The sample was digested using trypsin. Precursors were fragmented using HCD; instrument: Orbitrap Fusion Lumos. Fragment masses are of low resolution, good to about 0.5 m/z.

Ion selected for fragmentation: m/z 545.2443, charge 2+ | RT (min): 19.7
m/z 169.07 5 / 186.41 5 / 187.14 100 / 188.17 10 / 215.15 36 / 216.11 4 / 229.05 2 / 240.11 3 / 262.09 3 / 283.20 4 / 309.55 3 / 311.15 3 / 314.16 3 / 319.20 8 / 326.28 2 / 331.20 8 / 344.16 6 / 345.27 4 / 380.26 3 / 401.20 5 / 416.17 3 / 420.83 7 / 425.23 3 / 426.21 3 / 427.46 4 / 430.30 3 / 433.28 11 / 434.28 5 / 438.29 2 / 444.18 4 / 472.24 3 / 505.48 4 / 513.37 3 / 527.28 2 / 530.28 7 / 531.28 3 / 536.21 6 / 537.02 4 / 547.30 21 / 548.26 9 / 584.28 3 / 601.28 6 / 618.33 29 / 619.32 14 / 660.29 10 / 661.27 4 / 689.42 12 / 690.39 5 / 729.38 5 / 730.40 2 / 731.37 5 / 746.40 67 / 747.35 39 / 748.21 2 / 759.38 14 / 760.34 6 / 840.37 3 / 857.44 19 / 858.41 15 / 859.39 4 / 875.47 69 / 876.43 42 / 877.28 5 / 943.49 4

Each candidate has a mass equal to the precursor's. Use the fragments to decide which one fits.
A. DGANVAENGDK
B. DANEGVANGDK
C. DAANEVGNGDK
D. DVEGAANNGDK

Which one? D, DVEGAANNGDK.

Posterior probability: 99%
Peaks accounted for:
y2	262.09
y3	319.20
y4	433.28
y5	547.30
y6	618.33
y7	689.42
y8	746.40
y9	875.47
y9^2	438.29
b2	215.15
b3	344.16
b4	401.20
b5	472.24
b10	943.49
y5-17	530.28
y6-17	601.28
y8-17	729.38
y9-18	857.44
b3-18	326.28
a2	187.14
y5-17 13C	531.28
y5 13C	548.26
y6 13C	619.32
y7 13C	690.39
y8-17 13C	730.40
y8 13C	747.35
y9 13C	876.43